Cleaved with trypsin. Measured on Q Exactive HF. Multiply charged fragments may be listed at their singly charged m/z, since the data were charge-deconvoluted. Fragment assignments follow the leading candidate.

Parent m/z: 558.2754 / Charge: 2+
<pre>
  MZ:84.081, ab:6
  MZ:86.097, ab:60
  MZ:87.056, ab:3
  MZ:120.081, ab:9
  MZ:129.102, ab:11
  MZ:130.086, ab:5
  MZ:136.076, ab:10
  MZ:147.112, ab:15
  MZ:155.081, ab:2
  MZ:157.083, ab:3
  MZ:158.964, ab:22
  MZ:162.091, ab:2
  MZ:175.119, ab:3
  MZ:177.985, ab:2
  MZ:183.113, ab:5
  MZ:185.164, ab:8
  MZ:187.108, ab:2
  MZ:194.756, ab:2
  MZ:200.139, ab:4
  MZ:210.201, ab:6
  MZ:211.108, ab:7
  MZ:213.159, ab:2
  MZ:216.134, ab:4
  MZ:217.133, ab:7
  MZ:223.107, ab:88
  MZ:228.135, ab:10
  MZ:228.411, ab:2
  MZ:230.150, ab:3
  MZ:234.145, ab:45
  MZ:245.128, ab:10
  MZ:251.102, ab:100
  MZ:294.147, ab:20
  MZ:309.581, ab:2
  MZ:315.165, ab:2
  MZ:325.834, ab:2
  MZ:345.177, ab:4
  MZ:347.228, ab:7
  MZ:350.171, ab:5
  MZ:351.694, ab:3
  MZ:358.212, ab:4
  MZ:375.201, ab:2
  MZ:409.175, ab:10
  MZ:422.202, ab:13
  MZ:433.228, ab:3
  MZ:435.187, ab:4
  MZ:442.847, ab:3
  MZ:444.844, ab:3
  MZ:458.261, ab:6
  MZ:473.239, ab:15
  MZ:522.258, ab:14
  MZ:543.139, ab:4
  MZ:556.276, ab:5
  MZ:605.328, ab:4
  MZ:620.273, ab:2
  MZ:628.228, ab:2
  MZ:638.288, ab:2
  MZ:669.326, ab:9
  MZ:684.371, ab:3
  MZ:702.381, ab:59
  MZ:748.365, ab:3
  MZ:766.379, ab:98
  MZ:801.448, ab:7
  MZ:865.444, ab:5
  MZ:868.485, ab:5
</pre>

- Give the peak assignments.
  y1 +K 147.112
y2 +M[+15.9949] 294.147
y3 +D 409.175
y4 +L 522.258
y5 +F 669.326
y6 +P 766.379
y7 +V 865.444
y7 2+ 433.228
b2 +SY 251.102
b3 +V 350.171
y1-H2O 129.102
y1-NH3 130.086
y2-CH4SO 230.150
y3-CH4SO 345.177
y4-CH4SO 458.261
y5-CH4SO 605.328
y6-CH4SO 702.381
y6-H2O 748.365
y7-CH4SO 801.448
a2 223.107
int PF-CO 217.133
int PF 245.128
int PFL 358.212
int PFLD 473.239
int PFLDM[+15.9949] 620.273
Imm-K-NH3 84.081
Imm-L/I 86.097
Imm-F 120.081
Imm-Y 136.076

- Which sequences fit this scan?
    SYVPFLDM[+15.9949]K, probability 99%

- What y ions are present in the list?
  y1, y2, y3, y4, y5, y6 and y7.

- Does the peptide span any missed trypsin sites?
  Missed sites: 0.